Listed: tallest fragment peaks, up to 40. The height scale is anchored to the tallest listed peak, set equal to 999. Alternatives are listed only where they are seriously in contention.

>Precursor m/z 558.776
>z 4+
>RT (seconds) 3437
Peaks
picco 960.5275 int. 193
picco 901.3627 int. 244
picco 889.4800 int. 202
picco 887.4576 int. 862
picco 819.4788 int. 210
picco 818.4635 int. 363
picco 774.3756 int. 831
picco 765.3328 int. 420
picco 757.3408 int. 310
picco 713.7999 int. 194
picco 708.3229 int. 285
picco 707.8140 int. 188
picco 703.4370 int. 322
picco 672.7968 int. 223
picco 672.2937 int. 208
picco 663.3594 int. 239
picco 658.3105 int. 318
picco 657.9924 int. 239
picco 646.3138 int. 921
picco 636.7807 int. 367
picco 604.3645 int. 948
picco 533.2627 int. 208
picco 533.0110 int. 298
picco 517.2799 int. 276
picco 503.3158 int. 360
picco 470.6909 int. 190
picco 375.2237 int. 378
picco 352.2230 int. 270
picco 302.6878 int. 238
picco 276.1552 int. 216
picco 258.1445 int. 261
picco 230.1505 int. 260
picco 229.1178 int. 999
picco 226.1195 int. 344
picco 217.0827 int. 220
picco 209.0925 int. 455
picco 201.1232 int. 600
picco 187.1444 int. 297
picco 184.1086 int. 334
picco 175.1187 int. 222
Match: NKEDQYEHLDAADVTKVEK (very high)
Elemental formula: C95H150N26O36
Explained intensity: 38%
Bonds covered: 9 of 18
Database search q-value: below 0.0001
Protein: Heat shock 70 kDa protein 4 (Hspa4, Q61316)
Position in protein: 719-737
Precursor neutral mass: 2231.075 Da
Annotation:
226.12,b(2)-NH3
258.14,y(2)-H2O
276.16,y(2)
302.69,y(5)^2
352.22,y(6)^2
375.22,y(3)
503.32,y(4)
604.36,y(5)
636.78,b(10)^2
663.36,y(12)^2
672.29,b(11)^2
672.80,b(11)^2 13C
703.44,y(6)
707.81,b(12)^2
765.33,b(13)^2
818.46,y(7)
960.53,y(9)

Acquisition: organism=Mus musculus. Enzymatic digestion was performed using trypsin. Fragmentation by HCD; spectra measured on Orbitrap Exploris 480.